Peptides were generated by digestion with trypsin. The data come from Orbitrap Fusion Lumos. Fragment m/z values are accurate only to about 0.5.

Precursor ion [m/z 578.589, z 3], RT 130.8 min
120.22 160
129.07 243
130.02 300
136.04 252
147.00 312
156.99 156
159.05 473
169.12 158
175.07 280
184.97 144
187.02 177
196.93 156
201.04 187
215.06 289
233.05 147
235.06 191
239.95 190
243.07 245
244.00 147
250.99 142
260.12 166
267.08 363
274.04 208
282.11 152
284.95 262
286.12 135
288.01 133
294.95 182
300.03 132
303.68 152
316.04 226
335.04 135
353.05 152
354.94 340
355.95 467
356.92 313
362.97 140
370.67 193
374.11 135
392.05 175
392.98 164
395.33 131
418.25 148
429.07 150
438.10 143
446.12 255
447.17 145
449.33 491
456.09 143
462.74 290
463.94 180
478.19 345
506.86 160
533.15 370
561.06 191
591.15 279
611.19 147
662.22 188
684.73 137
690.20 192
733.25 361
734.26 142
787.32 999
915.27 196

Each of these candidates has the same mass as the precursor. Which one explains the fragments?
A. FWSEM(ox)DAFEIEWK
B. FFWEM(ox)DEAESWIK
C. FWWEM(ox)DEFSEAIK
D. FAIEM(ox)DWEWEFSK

Option B.

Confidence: 99%
Assignments: y1 (147.00), y2 (260.12), y3 (446.12), y4 (533.15), y5 (662.22), y6 (733.25), b2 (294.95), y2-NH3 (243.07), a2 (267.08), imm(W) (159.05), y6 M+1 (734.26)